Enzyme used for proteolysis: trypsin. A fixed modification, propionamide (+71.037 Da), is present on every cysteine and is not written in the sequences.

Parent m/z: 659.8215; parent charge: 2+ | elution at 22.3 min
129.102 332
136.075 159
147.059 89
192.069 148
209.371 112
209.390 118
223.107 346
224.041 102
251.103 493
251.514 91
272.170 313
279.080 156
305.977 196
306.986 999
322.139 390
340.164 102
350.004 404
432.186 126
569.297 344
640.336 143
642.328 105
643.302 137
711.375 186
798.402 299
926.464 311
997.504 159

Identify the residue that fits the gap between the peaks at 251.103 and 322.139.
Here the gap is 71.036, a match for alanine (A) with its residue mass of 71.037.

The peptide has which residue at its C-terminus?
Arginine, symbol R.

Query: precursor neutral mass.
It is 1317.628 Da, since (m/z − 1.00728) × 2 gives that value.

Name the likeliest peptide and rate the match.
SYAAGASAAPAEPR
Conf.: 0.99
Runners-up: -

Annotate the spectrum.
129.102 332 n/a
136.075 159 immonium Y
147.059 89 n/a
192.069 148 n/a
209.371 112 n/a
209.390 118 n/a
223.107 346 a2
224.041 102 n/a
251.103 493 b2
251.514 91 n/a
272.170 313 y2
279.080 156 n/a
305.977 196 n/a
306.986 999 n/a
322.139 390 b3
340.164 102 n/a
350.004 404 n/a
432.186 126 b5-H2O
569.297 344 y5
640.336 143 y6
642.328 105 n/a
643.302 137 n/a
711.375 186 y7
798.402 299 y8
926.464 311 y10
997.504 159 y11

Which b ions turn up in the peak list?
b2 and b3.